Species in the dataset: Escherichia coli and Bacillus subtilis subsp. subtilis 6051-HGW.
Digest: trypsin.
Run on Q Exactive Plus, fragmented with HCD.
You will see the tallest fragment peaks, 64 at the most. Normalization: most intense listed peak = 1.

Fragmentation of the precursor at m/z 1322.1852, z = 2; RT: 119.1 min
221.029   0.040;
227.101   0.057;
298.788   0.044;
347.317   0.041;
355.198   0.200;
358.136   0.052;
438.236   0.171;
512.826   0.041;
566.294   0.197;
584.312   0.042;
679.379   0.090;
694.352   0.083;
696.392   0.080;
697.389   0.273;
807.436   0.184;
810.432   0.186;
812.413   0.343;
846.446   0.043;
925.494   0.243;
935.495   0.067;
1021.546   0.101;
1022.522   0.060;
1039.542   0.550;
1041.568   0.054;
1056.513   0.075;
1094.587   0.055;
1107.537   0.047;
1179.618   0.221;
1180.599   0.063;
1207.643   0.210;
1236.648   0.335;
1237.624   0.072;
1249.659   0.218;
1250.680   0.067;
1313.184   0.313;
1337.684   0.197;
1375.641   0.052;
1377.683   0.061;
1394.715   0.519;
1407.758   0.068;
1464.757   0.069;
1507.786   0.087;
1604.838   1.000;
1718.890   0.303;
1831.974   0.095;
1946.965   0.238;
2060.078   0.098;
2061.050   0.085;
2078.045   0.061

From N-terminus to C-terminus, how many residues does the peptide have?
Residue count: 24.

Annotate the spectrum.
227.101 internal PE | 355.198 internal PEK | 438.236 y3 | 566.294 y4 | 584.312 b6 | 679.379 b7-H2O | 694.352 y5 | 696.392 internal PEKLDL | 697.389 b7 | 807.436 y6 | 812.413 b8 | 846.446 b17-NH3²⁺ | 925.494 b9 | 935.495 y7 | 1021.546 b10-H2O | 1022.522 b10-NH3 | 1039.542 b10 | 1094.587 y19²⁺ | 1179.618 y9 | 1207.643 y21²⁺ | 1236.648 y10 | 1313.184 precursor-H2O²⁺ | 1337.684 y11 | 1377.683 y12-NH3 | 1394.715 y12 | 1407.758 b14 | 1464.757 b15 | 1507.786 y13 | 1604.838 y14 | 1718.890 y15 | 1831.974 y16 | 2060.078 y18 | 2061.050 b20-NH3

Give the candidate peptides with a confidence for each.
1) AGTPEKLDLNPIGTGPFQLQQYQK, 0.90

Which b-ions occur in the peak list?
b6, b7, b8, b9, b10, b14 and b15.

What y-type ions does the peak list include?
y3, y4, y5, y6, y7, y9, y10, y11, y12, y13, y14, y15, y16, y18, y19 and y21.